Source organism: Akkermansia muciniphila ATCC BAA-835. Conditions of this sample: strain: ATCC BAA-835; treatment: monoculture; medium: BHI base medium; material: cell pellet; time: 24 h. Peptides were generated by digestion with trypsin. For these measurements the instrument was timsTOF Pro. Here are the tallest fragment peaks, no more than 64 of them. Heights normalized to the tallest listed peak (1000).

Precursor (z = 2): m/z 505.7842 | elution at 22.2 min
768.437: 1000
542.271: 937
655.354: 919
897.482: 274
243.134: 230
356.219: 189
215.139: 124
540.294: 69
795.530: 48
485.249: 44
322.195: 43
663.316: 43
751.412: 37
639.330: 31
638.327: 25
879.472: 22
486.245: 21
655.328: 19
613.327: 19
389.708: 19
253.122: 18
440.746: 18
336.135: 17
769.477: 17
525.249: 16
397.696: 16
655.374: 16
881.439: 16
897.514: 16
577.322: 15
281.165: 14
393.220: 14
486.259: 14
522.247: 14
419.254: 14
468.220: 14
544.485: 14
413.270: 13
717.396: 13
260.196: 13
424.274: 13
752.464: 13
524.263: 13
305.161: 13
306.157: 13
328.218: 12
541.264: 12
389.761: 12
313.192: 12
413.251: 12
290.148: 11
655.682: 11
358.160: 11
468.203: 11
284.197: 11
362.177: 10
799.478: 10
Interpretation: LELLGYFR (confidence 99%)
Modifications: none; Share of listed intensity explained: 84%; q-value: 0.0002; Measured neutral mass: 1009.554 Da; Order not shown by the fragments: Y6-R8
Ions assigned:
768.437: 1000 y6
542.271: 937 y4
655.354: 919 y5
897.482: 274 y7
243.134: 230 b2
356.219: 189 b3
215.139: 124 a2
540.294: 69 none
795.530: 48 none
485.249: 44 y3
322.195: 43 none
663.316: 43 none
751.412: 37 y6-NH3
639.330: 31 none
638.327: 25 y5-NH3
879.472: 22 y7-H2O
486.245: 21 none
655.328: 19 none
613.327: 19 none
389.708: 19 none
253.122: 18 none
440.746: 18 none
336.135: 17 none
769.477: 17 none
525.249: 16 y4-NH3
397.696: 16 none
655.374: 16 none
881.439: 16 none
897.514: 16 none
577.322: 15 none
281.165: 14 none
393.220: 14 none
486.259: 14 none
522.247: 14 none
419.254: 14 none
468.220: 14 y3-NH3
544.485: 14 none
413.270: 13 none
717.396: 13 none
260.196: 13 none
424.274: 13 none
752.464: 13 none
524.263: 13 y4-H2O
305.161: 13 y2-NH3
306.157: 13 none
328.218: 12 none
541.264: 12 none
389.761: 12 none
313.192: 12 none
413.251: 12 none
290.148: 11 none
655.682: 11 none
358.160: 11 none
468.203: 11 none
284.197: 11 internal LLG
362.177: 10 none
799.478: 10 none